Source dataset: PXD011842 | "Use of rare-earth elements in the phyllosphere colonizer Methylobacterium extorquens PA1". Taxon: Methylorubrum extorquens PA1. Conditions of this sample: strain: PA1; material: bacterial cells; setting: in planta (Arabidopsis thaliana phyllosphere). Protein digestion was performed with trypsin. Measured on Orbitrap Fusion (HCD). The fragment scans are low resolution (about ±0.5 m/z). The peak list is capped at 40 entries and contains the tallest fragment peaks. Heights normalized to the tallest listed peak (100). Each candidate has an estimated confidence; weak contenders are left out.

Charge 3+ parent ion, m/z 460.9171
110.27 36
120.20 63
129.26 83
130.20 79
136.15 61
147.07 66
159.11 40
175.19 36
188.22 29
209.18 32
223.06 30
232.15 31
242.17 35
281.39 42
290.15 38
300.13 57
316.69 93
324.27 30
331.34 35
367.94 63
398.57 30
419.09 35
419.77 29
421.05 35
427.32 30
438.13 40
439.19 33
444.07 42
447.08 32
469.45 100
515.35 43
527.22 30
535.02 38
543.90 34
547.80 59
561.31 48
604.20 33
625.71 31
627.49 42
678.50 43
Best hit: [+43.0058]-GSVHAHAYALALK
ID confidence: 0.65
Alternative assignments: -
Observed mass: 1379.729 Da
Fragment annotation:
imm H 110.27
imm Y 136.15
y1 147.07
b2 188.22
b6(2+) 316.69
y3 331.34
y8(2+) or y4 444.07
b9(2+) 469.45
y5 515.35
y10(2+) 547.80
b11(2+) 561.31
y6 678.50